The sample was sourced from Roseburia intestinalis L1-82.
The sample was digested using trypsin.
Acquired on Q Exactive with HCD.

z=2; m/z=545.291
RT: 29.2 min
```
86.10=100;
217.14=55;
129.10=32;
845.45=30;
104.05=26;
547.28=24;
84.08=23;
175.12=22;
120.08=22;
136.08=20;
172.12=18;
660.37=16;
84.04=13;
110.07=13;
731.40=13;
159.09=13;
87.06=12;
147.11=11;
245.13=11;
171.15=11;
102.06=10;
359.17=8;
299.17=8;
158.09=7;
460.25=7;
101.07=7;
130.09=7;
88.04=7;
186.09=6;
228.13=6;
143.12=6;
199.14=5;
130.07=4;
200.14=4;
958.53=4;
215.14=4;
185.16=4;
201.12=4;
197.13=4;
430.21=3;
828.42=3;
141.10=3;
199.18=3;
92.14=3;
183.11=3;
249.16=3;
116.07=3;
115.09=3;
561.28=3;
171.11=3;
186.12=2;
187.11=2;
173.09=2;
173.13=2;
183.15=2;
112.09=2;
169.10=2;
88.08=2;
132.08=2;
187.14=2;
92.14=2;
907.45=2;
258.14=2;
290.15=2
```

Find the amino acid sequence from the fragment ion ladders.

Precursor m/z 545.291, charge 2+, neutral mass 1088.567 Da.

y series | from C-terminus | start H2O + H+ (19.018):
y1 175.12: +156.10 = R
y2 290.15: +115.03 = D
y4 460.25: +170.10 = a gap, perhaps A + V, or G + L/I
y5 547.28: +87.03 = S
y6 660.37: +113.09 = L/I
y7 731.40: +71.03 = A
y8 845.45: +114.05 = N
y9 958.53: +113.08 = L/I
Last y -> MH+ (whole peptide): 131.04 = M

The b ions, taken from the N-terminus, build up from a proton (1.007):
b2 245.13: +244.12 = a gap, perhaps F + P, or L/I + M
b3 359.17: +114.04 = N
b4 430.21: +71.04 = A

These singly charged ions give only part of the sequence: MLNALS[gap 170.10]DR. Each L may be isoleucine.

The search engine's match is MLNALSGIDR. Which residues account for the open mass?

The gap of 170.10 is GI, calculated 170.106.
Total: 1088.565 Da calculated, 1088.567 Da from the precursor.

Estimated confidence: almost certain
Ions assigned:
175.12 → y1
290.15 → y2
460.25 → y4
547.28 → y5
660.37 → y6
731.40 → y7
845.45 → y8
958.53 → y9
245.13 → b2
359.17 → b3
430.21 → b4
158.09 → y1-NH3
828.42 → y8-NH3
217.14 → a2
143.12 → int. GI-CO
171.11 → int. GI
173.13 → int. LS-CO
183.11 → int. LS-H2O
186.09 → int. NA
200.14 → int. LN-CO
201.12 → int. LS
228.13 → int. LN
258.14 → int. LSG
299.17 → int. LNA
86.10 → imm L/I
87.06 → imm N
88.04 → imm D
104.05 → imm M
112.09 → imm R-NH3